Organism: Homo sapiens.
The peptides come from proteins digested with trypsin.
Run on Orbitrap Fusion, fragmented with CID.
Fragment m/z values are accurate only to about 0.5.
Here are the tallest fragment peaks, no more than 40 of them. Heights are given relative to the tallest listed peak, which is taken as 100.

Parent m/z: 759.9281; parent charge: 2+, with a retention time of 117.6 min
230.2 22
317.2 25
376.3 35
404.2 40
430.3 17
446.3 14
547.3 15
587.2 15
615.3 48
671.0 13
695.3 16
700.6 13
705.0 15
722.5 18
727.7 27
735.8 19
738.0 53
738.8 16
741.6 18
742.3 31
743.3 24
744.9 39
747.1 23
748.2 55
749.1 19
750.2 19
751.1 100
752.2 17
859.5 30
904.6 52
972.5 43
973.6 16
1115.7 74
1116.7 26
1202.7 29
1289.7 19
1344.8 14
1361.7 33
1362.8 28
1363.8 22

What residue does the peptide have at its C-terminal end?
Arginine (R).

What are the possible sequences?
[TMT6plex]-SSPNPFITGLTR
Estimated confidence: 99%
Lower-ranked matches: none found

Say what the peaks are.
| m/z | ion |
|---|---|
| 751.1 | p-H2O++ |
| 1115.7 | y10 |
| 904.6 | y8 |
| 615.3 | b4 |
| 972.5 | b7 |
| 404.2 | b2 |
| 376.3 | a2 |
| 859.5 | b6 |
| 1202.7 | y11 |
| 1116.7 | y10 13C |
| 317.2 | b1 |
| 695.3 | b5-NH3 |
| 973.6 | b7 13C |
| 547.3 | y5 |
| 446.3 | y4 |
| 1344.8 | b11 |

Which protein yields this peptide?
Synaptojanin-1 (SYNJ1, O43426), residues 1391 to 1402.

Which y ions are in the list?
y4, y5, y8, y10 and y11.

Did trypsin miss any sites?
No missed sites.